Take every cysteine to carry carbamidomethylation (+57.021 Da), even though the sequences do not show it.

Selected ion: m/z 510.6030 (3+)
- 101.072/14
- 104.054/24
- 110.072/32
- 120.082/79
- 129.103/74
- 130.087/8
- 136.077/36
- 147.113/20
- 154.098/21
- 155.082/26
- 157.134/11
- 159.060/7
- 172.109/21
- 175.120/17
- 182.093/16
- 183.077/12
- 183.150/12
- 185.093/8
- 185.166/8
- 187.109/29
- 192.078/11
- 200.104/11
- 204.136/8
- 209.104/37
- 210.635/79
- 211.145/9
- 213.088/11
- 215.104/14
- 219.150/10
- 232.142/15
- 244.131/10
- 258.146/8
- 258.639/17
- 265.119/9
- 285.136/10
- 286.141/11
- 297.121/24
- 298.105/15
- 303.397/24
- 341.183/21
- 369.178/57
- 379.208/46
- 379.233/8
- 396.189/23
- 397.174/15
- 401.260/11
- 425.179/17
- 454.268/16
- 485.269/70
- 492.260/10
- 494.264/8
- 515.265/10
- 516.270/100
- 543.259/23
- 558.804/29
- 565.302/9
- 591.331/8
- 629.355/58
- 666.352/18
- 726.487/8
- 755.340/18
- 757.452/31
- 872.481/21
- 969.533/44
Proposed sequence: QADVFPDKLHFGR
ID confidence: 99%
PTMs: none; Formula: C70H104N20O19; Calculated mass: 1528.7787 Da; Precursor mass error: +5.6 ppm; Share of listed intensity explained: 60%; Protein match: Probable methylcrotonoyl-CoA carboxylase beta chain, mitochondrial (Mccc2, Q9V9A7); Species: Drosophila melanogaster; Neutral mass: 1528.787 Da; Order taken from the database: Q1-A2, D3-V4
Peak annotations:
- 516.270: y4
- 120.082: imm F
- 485.269: y8++
- 629.355: y5
- 379.208: y3
- 969.533: y8
- 110.072: imm H
- 757.452: y6
- 187.109: internal DV-CO
- 558.804: y9++
- 297.121: b3-H2O
- 396.189: b4-H2O
- 543.259: b5-H2O
- 341.183: internal PDK
- 872.481: y7
- 172.109: a2
- 755.340: b7-H2O
- 258.639: y4++
- 175.120: y1
- 182.093: b2-H2O
- 454.268: internal PDKL
- 298.105: b3-NH3
- 232.142: y2
- 397.174: b4-NH3
- 215.104: internal DV
- 101.072: a1
- 183.077: b2-NH3
- 200.104: b2
- 213.088: internal PD
- 286.141: internal ADV
- 244.131: internal DK
- 285.136: internal HF
- 185.093: internal PD-CO
- 591.331: internal PDKLH
- 379.233: y6++

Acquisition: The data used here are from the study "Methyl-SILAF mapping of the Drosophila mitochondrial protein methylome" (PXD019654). Species: Drosophila melanogaster. Proteins were proteolysed with trypsin. Ion dissociation was performed by HCD.